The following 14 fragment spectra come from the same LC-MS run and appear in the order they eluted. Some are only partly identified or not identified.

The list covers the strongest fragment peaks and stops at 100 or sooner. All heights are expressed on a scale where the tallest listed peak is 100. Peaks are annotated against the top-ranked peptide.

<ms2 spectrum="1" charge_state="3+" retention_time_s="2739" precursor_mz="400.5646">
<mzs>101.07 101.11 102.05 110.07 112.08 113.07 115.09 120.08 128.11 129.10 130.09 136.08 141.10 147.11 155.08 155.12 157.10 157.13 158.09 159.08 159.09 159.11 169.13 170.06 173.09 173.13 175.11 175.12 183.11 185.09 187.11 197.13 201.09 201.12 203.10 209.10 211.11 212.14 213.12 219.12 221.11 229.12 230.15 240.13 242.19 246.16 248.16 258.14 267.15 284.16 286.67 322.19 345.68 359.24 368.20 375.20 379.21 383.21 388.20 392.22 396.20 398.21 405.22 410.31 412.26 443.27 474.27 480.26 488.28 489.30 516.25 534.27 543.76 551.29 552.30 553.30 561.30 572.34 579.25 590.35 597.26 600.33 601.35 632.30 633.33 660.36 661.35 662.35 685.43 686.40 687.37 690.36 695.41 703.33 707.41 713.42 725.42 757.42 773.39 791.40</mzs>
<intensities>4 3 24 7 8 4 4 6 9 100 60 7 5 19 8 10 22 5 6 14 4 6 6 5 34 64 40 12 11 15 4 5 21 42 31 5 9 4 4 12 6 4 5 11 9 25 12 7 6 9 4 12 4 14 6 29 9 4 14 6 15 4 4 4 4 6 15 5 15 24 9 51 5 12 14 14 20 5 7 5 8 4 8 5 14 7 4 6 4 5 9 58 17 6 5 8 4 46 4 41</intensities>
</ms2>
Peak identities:
101.11 imm(K)
102.05 imm(E)
158.09 y_1-NH3
173.09 a_2
175.12 y_1
201.09 b_2
213.12 b_4-NH3²⁺
229.12 y_4-NH3²⁺
246.16 y_2
375.20 y_3
379.21 y_7²⁺
474.27 y_4
561.30 y_5
660.36 y_6
707.41 b_7-H2O
725.42 b_7
757.42 y_7
Suggested sequence: AEIKPVSVEAR picked at isotope +1, 0.99
Bond coverage: 8 of 10

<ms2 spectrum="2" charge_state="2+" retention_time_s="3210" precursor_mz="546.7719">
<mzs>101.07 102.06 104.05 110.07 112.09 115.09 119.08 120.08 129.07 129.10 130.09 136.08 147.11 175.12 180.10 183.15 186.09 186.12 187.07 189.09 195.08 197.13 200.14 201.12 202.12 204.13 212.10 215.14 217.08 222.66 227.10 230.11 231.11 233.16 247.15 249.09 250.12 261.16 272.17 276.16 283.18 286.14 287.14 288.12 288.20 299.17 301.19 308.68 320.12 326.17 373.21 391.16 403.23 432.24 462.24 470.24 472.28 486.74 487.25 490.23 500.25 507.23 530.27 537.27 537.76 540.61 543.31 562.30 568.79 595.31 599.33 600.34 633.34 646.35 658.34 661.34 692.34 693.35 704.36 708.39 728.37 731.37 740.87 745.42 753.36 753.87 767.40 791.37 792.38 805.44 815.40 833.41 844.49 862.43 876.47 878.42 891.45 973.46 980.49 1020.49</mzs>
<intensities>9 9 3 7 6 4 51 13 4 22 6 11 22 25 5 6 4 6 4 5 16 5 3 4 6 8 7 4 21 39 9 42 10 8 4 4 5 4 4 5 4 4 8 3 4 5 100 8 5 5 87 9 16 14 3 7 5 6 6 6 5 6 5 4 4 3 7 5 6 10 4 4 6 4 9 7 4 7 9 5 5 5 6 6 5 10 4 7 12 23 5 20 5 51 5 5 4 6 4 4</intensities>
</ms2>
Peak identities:
101.07 imm(Q)
102.06 imm(E)
120.08 imm(F)
129.10 y_1-H2O
130.09 y_1-NH3
147.11 y_1
202.12 a_2
212.10 b_2-H2O
230.11 b_2
276.16 y_2
286.14 internal DAV
287.14 b_3
320.12 internal GFD
326.17 internal VPE
373.21 y_3
391.16 internal GFDA
472.28 y_4
486.74 y_9-H2O²⁺
537.27 precursor-H2O²⁺
537.76 precursor-NH3²⁺
543.31 y_5
658.34 y_6
862.43 y_8
973.46 y_9-NH3
Suggested sequence: TQGFDAVPEK picked at isotope +1, 0.99
Bond coverage: 8 of 9

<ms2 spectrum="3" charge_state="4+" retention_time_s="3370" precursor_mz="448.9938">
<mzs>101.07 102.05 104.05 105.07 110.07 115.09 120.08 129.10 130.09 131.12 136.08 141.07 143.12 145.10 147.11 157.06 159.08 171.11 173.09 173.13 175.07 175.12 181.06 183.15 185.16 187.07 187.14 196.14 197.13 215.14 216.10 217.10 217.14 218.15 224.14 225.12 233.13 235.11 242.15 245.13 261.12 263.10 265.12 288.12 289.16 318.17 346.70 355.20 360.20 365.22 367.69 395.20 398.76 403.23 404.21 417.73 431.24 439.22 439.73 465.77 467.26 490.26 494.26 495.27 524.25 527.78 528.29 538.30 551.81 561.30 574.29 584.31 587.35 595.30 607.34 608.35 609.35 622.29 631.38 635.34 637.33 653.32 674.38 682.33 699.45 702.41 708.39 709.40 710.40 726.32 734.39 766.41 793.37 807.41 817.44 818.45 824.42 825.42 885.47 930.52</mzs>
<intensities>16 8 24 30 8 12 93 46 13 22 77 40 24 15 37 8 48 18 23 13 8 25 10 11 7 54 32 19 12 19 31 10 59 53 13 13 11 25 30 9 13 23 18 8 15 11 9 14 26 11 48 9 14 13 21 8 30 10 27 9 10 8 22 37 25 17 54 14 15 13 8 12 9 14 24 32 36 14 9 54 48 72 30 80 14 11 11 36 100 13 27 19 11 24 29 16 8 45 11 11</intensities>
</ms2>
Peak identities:
110.07 imm(H)
120.08 imm(F)
175.12 y_1
187.14 a_2
197.13 b_2-H2O
215.14 b_2
289.16 y_3
346.70 b_6²⁺
360.20 y_4
417.73 b_8²⁺
431.24 y_5
467.26 b_9²⁺
528.29 y_6
538.30 b_5-NH3
584.31 b_11²⁺
Suggested sequence: TLKPDHAAVFSPPAAGGR picked at isotope +1, 0.98
Bond coverage: 10 of 17

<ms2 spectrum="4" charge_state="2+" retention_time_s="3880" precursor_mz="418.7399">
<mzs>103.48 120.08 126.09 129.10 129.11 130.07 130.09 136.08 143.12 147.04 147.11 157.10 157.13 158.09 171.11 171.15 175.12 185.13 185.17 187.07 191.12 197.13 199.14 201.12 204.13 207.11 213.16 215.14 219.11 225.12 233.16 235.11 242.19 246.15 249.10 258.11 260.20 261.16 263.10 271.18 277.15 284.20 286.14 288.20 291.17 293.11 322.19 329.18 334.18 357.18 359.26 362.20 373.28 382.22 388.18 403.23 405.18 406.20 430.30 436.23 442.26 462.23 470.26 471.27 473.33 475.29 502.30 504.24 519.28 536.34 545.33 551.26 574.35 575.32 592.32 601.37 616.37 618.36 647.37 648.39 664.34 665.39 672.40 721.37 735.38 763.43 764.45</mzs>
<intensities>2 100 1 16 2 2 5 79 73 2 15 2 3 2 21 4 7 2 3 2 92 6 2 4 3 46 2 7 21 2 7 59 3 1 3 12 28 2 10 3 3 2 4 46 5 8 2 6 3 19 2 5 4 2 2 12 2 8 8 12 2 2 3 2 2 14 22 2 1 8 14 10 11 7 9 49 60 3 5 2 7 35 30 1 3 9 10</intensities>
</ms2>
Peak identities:
129.11 imm(R)
136.08 imm(Y)
158.09 y_1-NH3
175.12 y_1
207.11 a_2
235.11 b_2
271.18 y_2-NH3
288.20 y_2
334.18 b_3
403.23 y_3
502.30 y_4
601.37 y_5
672.40 y_6
Suggested sequence: YAVVDLR picked at isotope +1, 0.99
Bond coverage: 6 of 6

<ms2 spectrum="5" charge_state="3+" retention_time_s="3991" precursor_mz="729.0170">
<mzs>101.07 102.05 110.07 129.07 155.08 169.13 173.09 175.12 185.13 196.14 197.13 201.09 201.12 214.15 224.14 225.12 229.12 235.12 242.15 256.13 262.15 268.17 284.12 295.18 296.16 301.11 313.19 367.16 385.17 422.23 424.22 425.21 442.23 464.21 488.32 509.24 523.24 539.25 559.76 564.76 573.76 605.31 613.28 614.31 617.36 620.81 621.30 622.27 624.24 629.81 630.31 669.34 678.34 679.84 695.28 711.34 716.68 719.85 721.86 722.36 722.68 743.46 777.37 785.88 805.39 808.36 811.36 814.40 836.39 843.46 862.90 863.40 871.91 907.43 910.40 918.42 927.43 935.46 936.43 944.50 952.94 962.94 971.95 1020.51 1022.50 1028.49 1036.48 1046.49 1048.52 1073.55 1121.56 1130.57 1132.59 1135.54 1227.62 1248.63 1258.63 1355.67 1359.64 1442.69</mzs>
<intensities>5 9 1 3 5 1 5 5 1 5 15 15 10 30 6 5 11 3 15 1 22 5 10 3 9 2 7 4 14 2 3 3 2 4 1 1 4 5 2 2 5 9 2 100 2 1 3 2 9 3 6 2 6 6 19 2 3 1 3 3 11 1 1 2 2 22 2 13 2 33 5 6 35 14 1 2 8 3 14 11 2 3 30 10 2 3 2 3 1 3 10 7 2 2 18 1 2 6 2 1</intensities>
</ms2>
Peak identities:
101.07 a_1
102.05 imm(E)
110.07 imm(H)
173.09 internal AE-CO
175.12 y_1
185.13 internal LA
201.09 internal AE
214.15 a_2
224.14 b_2-H2O
225.12 b_2-NH3
235.12 internal PH
242.15 b_2
262.15 y_2
295.18 b_3-H2O
296.16 b_3-NH3
301.11 internal N[+0.9840]GQ
313.19 b_3
424.22 b_4-H2O
425.21 b_4-NH3
442.23 b_4
464.21 y_4
523.24 b_10-H2O²⁺
539.25 b_5-H2O
573.76 b_11-H2O²⁺
620.81 y_11-H2O²⁺
621.30 y_11-NH3²⁺
624.24 y_5
629.81 y_11²⁺
630.31 b_12-H2O²⁺
669.34 y_12-H2O²⁺
678.34 y_12²⁺
679.84 b_13-H2O²⁺
695.28 y_6
721.86 y_13²⁺
722.36 y_13²⁺ 13C
722.68 precursor-H2O³⁺
777.37 y_14-NH3²⁺
785.88 y_14²⁺
805.39 y_15-H2O²⁺
808.36 y_7
811.36 b_8-H2O
814.40 y_15²⁺
862.90 y_16-H2O²⁺
863.40 y_16-NH3²⁺
871.91 y_16²⁺
907.43 y_8
927.43 y_17-H2O²⁺
936.43 y_17²⁺
952.94 b_18-H2O²⁺
962.94 y_18-H2O²⁺
971.95 y_18²⁺
1020.51 y_9
1028.49 y_19²⁺
1121.56 y_10
1258.63 y_11
1355.67 y_12
Suggested sequence: QLAEN[+0.9840]GQSPHTLVIAC[+57.0215]SDSR picked at isotope +1, 0.90
Bond coverage: 18 of 19

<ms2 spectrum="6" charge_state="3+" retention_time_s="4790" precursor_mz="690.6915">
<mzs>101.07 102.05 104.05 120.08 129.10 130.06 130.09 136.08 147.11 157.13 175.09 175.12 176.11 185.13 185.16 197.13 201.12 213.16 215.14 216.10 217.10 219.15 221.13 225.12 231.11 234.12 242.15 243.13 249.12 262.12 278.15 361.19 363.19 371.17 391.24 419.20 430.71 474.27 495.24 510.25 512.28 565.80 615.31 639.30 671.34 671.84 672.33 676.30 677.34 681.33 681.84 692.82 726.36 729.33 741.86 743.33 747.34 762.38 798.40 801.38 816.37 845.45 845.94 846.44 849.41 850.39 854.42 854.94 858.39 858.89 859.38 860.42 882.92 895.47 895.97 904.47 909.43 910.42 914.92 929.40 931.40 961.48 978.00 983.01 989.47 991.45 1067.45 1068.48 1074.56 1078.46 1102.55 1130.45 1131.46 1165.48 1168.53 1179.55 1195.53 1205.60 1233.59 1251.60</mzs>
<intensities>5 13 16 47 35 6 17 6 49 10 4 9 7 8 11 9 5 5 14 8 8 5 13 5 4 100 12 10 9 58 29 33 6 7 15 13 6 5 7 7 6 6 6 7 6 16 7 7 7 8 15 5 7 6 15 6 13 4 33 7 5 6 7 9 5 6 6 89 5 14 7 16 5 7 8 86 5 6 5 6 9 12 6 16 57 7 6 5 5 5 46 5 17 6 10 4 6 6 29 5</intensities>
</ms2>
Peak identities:
102.05 imm(E)
120.08 imm(F)
129.10 y_1-H2O
130.09 y_1-NH3
147.11 y_1
185.16 internal VL-CO
213.16 internal VL
234.12 a_2
262.12 b_2
361.19 b_3
363.19 y_3
419.20 y_7-NH3²⁺
474.27 b_4
510.25 y_4
639.30 y_5
741.86 y_12²⁺
798.40 y_13²⁺
845.94 y_14-H2O²⁺
846.44 y_14-H2O²⁺ 13C
854.42 y_7
854.94 y_14²⁺
895.47 y_15-H2O²⁺
895.97 y_15-H2O²⁺ 13C
904.47 y_15²⁺
978.00 y_16²⁺
Suggested sequence: NFVLLVRDEESKEFSEK picked at isotope +1, 0.99
Bond coverage: 10 of 16

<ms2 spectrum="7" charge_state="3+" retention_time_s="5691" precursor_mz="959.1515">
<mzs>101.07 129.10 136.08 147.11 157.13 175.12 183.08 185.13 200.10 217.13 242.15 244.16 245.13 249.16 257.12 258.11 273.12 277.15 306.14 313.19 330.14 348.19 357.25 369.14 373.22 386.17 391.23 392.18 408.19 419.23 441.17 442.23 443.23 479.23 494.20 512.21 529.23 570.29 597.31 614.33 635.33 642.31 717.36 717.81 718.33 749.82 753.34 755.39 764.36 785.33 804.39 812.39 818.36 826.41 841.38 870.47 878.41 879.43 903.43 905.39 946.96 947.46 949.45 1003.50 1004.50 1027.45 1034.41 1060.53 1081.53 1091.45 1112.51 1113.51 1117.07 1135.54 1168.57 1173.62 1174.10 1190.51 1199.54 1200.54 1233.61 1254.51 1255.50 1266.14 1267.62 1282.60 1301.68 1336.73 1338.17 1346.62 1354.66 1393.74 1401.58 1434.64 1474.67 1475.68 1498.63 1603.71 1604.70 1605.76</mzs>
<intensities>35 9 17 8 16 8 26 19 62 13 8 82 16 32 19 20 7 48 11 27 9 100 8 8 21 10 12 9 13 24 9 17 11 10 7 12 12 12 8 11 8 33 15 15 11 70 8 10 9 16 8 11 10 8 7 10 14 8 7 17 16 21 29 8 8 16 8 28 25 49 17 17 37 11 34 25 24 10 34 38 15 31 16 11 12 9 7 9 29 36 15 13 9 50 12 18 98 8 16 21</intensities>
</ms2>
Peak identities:
101.07 imm(Q)
129.10 y_1-H2O
136.08 imm(Y)
147.11 y_1
183.08 b_2-NH3
200.10 b_2
242.15 internal AAV
257.12 b_3
273.12 internal QGS
330.14 internal QGSG
479.23 y_4
512.21 b_6-NH3
529.23 b_6
614.33 a_7
642.31 b_7
812.39 y_7
903.43 y_18²⁺
946.96 y_19²⁺
947.46 y_19²⁺ 13C
1003.50 y_20²⁺
1060.53 y_21²⁺
1081.53 y_10
1117.07 b_24²⁺
1168.57 y_11
1173.62 y_23²⁺
1266.14 y_25²⁺
1267.62 y_12
1338.17 y_27²⁺
1354.66 y_13
1474.67 y_14-NH3
1475.68 y_14-NH3 13C
1605.76 y_16
Suggested sequence: AQGSGQIINLSSIGGHSVSPTAAVYC[+57.0215]ATK picked at isotope +1, 0.98
Bond coverage: 18 of 28

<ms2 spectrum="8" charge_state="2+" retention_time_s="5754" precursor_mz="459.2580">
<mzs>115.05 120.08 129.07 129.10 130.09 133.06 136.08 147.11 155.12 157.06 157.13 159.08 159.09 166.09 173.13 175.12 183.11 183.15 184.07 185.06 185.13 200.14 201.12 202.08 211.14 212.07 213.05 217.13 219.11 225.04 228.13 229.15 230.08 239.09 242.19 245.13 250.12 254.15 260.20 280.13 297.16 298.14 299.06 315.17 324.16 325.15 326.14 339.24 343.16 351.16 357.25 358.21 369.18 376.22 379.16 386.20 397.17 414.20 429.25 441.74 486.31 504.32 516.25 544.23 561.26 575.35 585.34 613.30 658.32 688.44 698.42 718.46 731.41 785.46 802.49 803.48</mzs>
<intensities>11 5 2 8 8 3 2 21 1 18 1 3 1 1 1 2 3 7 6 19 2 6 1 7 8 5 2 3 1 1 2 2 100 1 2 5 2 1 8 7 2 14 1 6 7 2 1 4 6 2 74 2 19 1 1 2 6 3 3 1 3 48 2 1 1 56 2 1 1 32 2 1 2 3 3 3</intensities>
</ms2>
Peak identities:
120.08 imm(F)
129.10 y_1-H2O
130.09 y_1-NH3
147.11 y_1
157.13 internal IA-CO
183.15 internal PL-CO
185.13 internal IA
202.08 a_2
211.14 internal PL
212.07 b_2-H2O
213.05 b_2-NH3
217.13 internal FP-CO
219.11 internal AF
230.08 b_2
242.19 y_2-H2O
245.13 internal FP
260.20 y_2
315.17 a_3
325.15 b_3-H2O
326.14 b_3-NH3
339.24 y_3-H2O
343.16 b_3
357.25 y_3
358.21 internal FPL
386.20 a_4
397.17 b_4-NH3
414.20 b_4
429.25 internal IAFP
486.31 y_4-H2O
504.32 y_4
544.23 b_5-NH3
561.26 b_5
575.35 y_5
658.32 b_6
688.44 y_6
Suggested sequence: NN[+0.9840]IAFPLK, 0.70; alternatively N[+0.9840]NIAFPLK, 0.25

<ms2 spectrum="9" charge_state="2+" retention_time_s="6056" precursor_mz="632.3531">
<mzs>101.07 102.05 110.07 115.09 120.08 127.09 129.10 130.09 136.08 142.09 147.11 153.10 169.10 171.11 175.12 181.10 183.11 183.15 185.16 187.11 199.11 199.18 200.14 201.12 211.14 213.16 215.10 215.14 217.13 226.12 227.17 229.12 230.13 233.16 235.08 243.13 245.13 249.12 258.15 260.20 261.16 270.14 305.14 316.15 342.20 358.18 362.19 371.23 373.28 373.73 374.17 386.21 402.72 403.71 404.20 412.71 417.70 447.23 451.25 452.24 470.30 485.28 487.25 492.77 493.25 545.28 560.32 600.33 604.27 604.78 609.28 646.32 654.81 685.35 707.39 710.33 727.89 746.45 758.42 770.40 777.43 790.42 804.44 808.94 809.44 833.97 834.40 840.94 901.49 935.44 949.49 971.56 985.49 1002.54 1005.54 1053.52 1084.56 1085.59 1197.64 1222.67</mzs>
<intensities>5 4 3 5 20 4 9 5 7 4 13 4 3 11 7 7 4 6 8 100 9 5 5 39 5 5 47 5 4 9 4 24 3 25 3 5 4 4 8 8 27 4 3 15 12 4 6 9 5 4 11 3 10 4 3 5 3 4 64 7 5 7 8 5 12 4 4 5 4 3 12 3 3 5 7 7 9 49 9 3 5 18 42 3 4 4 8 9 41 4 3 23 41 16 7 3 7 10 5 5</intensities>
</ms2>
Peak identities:
120.08 imm(F)
175.12 y_1
233.16 a_2
261.16 b_2
402.72 y_7²⁺
447.23 y_4
451.25 y_8²⁺
492.77 y_9-H2O²⁺
560.32 y_5
707.39 y_6
804.44 y_7
901.49 y_8
1002.54 y_9
Suggested sequence: LFTPPFINSAR picked at isotope +1, 0.99
Bond coverage: 7 of 10

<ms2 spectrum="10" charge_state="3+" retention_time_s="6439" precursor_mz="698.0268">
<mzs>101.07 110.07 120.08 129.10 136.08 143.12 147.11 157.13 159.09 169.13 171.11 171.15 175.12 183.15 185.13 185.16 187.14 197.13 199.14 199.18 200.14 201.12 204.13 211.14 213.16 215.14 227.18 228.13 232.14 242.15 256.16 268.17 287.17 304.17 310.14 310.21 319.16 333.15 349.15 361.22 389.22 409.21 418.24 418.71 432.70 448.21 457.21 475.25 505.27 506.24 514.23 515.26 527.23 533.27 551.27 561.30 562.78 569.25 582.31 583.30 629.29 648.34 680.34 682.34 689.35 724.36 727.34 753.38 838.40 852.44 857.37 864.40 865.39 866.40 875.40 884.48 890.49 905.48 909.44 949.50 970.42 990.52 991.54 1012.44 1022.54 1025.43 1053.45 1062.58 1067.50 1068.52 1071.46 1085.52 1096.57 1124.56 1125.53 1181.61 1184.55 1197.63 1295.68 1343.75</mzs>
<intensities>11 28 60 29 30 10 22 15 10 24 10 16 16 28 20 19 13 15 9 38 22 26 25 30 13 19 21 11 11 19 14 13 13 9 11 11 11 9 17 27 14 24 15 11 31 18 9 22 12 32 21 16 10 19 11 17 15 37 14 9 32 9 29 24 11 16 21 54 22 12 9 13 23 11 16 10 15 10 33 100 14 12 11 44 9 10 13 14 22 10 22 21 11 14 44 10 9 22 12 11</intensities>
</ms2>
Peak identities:
101.07 a_1
110.07 imm(H)
120.08 imm(F)
129.10 y_1-H2O
136.08 imm(Y)
147.11 y_1
204.13 y_2
268.17 internal PVA
310.21 internal LPV
319.16 y_3
432.70 b_7-H2O²⁺
475.25 y_9²⁺
506.24 b_8-H2O²⁺
562.78 b_9-H2O²⁺
569.25 y_5
682.34 y_6
727.34 b_6-H2O
753.38 y_7
852.44 y_8
864.40 b_7-H2O
865.39 b_7-NH3
949.50 y_9
1012.44 b_8-NH3
1062.58 y_10
1124.56 b_9-H2O
1125.53 b_9-NH3
Suggested sequence: QPDIQYHFLPVAISYDGK picked at isotope +1, 0.99
Bond coverage: 9 of 17

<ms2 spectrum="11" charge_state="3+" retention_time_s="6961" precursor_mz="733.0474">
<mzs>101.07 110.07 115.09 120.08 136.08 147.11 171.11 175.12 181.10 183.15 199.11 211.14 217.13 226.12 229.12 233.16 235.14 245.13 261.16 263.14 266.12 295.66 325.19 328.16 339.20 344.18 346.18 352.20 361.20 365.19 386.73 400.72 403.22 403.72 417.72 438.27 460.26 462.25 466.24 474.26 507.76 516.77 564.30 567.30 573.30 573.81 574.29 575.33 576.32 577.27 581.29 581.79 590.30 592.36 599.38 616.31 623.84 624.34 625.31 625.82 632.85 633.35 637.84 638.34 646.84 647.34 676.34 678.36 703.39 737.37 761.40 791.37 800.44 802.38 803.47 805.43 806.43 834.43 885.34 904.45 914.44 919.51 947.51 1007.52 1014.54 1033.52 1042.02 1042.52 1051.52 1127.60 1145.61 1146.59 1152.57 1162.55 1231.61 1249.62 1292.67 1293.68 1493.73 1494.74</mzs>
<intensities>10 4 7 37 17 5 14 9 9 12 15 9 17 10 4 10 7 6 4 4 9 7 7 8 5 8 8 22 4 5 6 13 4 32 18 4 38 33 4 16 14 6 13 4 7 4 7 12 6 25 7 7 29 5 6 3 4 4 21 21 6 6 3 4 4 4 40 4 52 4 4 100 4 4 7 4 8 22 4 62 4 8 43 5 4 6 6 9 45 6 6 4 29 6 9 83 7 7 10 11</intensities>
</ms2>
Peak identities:
101.07 imm(Q)
110.07 imm(H)
120.08 imm(F)
171.11 internal PT-CO
175.12 y_1
181.10 internal PT-H2O
183.15 a_2
199.11 internal PT
211.14 b_2
217.13 internal PF-CO
226.12 internal PQ
229.12 internal ID
233.16 internal FI-CO
245.13 internal PF
261.16 internal FI
266.12 internal HQ
325.19 internal PQV
328.16 internal FPT-H2O
339.20 b_3
346.18 internal FPT
352.20 b_6²⁺
361.20 y_2
365.19 internal QVH
400.72 b_7²⁺
438.27 b_4
462.25 y_3
474.26 b_8²⁺
564.30 b_10-H2O²⁺
574.29 internal PTFID
575.33 b_5
577.27 y_4
590.30 internal PQVHQ
616.31 y_10-H2O²⁺
625.31 y_10²⁺
625.82 y_10²⁺ 13C
637.84 b_11-H2O²⁺
638.34 b_11-H2O²⁺ 13C
646.84 b_11²⁺
647.34 b_11²⁺ 13C
676.34 y_5
703.39 b_6
791.37 y_6
800.44 b_7
904.45 y_7
919.51 a_8
947.51 b_8
1042.02 y_17²⁺
1042.52 y_17²⁺ 13C
1051.52 y_8
1127.60 b_10-H2O
1145.61 b_10
1152.57 y_9
1231.61 y_10-H2O
1249.62 y_10
1292.67 b_11
1293.68 b_11 13C
1493.73 y_12
1494.74 y_12 13C
Suggested sequence: IPQVHQPFPTFIDVDTWR picked at isotope +1, 0.99
Bond coverage: 17 of 17

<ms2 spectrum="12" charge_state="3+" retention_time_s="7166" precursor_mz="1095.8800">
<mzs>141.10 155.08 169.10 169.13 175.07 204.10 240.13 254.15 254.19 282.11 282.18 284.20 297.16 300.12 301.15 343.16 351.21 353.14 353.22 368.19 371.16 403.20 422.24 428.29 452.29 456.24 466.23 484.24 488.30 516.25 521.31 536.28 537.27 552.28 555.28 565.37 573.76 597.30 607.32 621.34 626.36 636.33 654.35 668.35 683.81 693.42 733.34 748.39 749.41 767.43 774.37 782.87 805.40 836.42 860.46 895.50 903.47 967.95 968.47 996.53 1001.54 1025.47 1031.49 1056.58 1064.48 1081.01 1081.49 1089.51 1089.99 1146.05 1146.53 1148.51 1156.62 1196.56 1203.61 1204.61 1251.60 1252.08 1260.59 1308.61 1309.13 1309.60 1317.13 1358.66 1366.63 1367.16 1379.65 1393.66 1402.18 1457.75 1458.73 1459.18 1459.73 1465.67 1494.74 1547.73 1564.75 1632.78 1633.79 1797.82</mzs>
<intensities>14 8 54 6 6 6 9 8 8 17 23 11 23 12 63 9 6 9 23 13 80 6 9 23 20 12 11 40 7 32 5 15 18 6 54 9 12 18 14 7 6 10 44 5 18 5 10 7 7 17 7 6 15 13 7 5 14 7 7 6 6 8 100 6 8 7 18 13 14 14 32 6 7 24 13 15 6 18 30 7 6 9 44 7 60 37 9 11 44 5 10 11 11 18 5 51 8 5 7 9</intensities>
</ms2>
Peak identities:
204.10 y_2
301.15 y_3
597.30 y_6
668.35 y_7
836.42 y_9
1064.48 b_10-NH3
1081.49 b_10
1203.61 y_14
1204.61 y_14 13C
1393.66 b_13
1632.78 b_16
1633.79 b_16 13C
Suggested sequence: YFDNAAGTLQPTNPAAPVPGVPGAAAPAAPAQPAN picked at isotope +1, 0.70; alternatively YFDNAAGTLQPTN[+0.9840]PAAPVPGVPGAAAPAAPAQPAN, 0.10

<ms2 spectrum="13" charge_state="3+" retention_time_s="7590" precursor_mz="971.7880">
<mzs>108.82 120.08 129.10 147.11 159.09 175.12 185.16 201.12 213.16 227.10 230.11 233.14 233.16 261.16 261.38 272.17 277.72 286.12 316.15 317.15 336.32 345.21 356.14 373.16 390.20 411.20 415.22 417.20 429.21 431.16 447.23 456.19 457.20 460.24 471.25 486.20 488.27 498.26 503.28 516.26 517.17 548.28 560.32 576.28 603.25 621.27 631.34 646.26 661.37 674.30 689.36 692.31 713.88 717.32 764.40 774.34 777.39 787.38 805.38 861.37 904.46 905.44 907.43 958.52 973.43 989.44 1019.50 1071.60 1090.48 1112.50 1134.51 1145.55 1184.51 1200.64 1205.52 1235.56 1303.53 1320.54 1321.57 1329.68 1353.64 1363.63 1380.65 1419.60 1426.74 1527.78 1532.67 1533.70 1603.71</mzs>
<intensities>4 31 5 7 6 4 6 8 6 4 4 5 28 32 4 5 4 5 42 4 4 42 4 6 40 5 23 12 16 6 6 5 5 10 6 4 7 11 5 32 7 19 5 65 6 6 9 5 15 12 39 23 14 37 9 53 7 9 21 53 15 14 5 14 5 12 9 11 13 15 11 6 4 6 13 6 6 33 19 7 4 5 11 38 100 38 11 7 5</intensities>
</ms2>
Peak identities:
120.08 imm(F)
129.10 y_1-H2O
147.11 y_1
159.09 imm(W)
185.16 internal IV-CO
213.16 internal IV
230.11 internal TQ
233.16 a_2
261.16 b_2
286.12 internal PMG
345.21 y_3
390.20 b_3
411.20 internal IEW-H2O
429.21 internal IEW
460.24 y_4
548.28 a_4
576.28 b_4
603.25 y_11²⁺
621.27 internal PMGSTF
661.37 a_5
689.36 b_5
717.32 y_6
774.34 y_7
861.37 y_8
989.44 y_9
1090.48 y_10
1112.50 y_21²⁺
1205.52 y_11
1320.54 y_12
1380.65 b_12
1419.60 y_13
1532.67 y_14
1603.71 y_15
Suggested sequence: FIEWIPMGSTFAIVDDTQSGPC[+57.0215]DPTK picked at isotope +1, 0.99
Bond coverage: 17 of 25

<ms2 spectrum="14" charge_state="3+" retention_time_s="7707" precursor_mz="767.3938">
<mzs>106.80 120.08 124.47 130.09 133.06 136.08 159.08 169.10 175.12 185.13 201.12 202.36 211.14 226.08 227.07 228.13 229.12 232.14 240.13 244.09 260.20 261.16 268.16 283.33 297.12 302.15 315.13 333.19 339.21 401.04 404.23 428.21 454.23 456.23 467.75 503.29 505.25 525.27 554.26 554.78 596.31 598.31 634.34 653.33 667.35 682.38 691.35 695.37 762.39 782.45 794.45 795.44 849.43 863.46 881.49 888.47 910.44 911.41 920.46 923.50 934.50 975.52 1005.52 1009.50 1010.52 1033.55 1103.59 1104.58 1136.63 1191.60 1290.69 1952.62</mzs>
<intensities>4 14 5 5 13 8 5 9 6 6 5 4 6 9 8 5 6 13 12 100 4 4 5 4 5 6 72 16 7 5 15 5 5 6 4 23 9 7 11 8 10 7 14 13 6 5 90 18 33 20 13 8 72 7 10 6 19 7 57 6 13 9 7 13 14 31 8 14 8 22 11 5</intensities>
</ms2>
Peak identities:
159.08 internal SA
169.10 internal AP
175.12 y_1
185.13 internal AL
226.08 b_2-H2O
227.07 b_2-NH3
232.14 y_2
240.13 internal APA
244.09 b_2
297.12 b_3-H2O
302.15 internal MVA
315.13 b_3
333.19 y_3
339.21 internal PAAV
404.23 y_4
503.29 y_5
525.27 internal PAAVDA
554.26 b_6
596.31 y_13²⁺
634.34 y_6
653.33 b_7
691.35 y_7
695.37 y_15²⁺
762.39 y_8
849.43 y_9
910.44 b_10
920.46 y_10
1009.50 b_11
1033.55 y_11
1104.58 y_12
1191.60 y_13
1290.69 y_14
Suggested sequence: DQAPAAVDAAVVSALASAGMVATGR picked at isotope +1, 0.99
Bond coverage: 19 of 24

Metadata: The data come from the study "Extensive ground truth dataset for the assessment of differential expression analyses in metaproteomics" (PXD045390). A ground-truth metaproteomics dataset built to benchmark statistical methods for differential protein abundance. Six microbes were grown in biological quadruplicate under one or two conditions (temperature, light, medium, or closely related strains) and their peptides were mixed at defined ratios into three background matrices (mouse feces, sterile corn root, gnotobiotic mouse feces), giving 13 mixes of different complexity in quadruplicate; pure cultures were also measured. Protease: trypsin. Mass spectrometer: Orbitrap Exploris 480. Fragmentation method: HCD.